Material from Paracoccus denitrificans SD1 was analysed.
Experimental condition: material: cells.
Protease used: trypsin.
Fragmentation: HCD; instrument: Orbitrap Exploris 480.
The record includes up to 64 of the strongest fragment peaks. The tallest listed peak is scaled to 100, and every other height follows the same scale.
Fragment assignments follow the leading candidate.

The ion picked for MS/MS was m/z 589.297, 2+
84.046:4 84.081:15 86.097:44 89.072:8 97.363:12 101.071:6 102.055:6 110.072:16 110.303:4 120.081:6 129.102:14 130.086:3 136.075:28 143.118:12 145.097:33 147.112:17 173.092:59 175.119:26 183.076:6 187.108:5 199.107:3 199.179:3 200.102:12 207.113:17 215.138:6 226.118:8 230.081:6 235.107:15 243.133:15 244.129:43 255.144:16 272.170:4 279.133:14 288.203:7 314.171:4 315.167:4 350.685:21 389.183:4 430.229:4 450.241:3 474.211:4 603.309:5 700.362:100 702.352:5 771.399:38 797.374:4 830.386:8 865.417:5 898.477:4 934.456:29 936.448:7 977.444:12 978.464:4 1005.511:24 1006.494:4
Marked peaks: 84.046 (Imm-E-18) | 86.097 (Imm-L/I) | 102.055 (Imm-E) | 136.075 (Imm-Y) | 145.097 (a2) | 173.092 (b2) | 175.119 (y1) | 207.113 (int AY-28) | 215.138 (int EI-28) | 226.118 (b3-18) | 235.107 (int AY) | 243.133 (int EI) | 244.129 (b3) | 288.203 (y2) | 350.685 (y6^2) | 389.183 (b4-18) | 603.309 (y5) | 700.362 (y6) | 771.399 (y7) | 934.456 (y8)
Candidate: TAAYAPGEEIR (0.99)
Elemental formula: C51H80N14O18
Cleavages seen: 7 of 10
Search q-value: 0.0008
Taxon: Paracoccus denitrificans
Measured neutral mass: 1176.579 Da
Peptide ends: one end was not made by the enzyme
Order not fixed by the main ion series: T1-A2, G7-E9